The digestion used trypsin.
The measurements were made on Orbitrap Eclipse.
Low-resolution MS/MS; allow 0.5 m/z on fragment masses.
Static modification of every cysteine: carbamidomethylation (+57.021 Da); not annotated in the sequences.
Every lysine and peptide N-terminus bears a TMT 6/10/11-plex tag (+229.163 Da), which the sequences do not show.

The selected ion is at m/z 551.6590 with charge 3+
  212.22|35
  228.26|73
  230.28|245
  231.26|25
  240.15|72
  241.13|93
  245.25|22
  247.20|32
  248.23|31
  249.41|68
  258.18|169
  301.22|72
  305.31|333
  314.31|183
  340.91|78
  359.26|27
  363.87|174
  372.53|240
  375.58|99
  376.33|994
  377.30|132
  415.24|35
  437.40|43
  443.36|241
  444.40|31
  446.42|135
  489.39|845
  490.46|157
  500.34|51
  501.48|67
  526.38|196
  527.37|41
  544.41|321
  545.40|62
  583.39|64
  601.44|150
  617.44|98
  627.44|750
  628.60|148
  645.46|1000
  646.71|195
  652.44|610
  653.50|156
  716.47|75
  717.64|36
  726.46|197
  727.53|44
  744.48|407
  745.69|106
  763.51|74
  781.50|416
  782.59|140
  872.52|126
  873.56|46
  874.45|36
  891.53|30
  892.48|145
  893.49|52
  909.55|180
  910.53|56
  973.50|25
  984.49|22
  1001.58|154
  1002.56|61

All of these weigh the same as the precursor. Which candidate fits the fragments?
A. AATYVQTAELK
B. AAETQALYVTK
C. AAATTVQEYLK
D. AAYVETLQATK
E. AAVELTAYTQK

AAATTVQEYLK (C).

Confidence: high, 99%
Fragment matches:
y1 +K 376.33
y2 +L 489.39
y2++ 245.25
y3 +Y 652.44
y4 +E 781.50
y5 +Q 909.55
b1 +A 301.22
b3 +AA 443.36
b4 +T 544.41
b5 +T 645.46
b6 +V 744.48
b7 +Q 872.52
b8 +E 1001.58
b8++ 501.48
y1-NH3 359.26
y4-H2O 763.51
y5-H2O 891.53
y5-NH3 892.48
y5-H2O++ 446.42
b4-H2O 526.38
b5-H2O 627.44
b5-H2O++ 314.31
b6-H2O 726.46
b6-H2O++ 363.87
a3 415.24
y1 13C 377.30
b3 13C 444.40
y2 13C 490.46
b4-H2O 13C 527.37
b4 13C 545.40
b5-H2O 13C 628.60
y3 13C 653.50
b6-H2O 13C 727.53
y4 13C 782.59
b7 13C 873.56
y5-NH3 13C 893.49
y5 13C 910.53
b8 13C 1002.56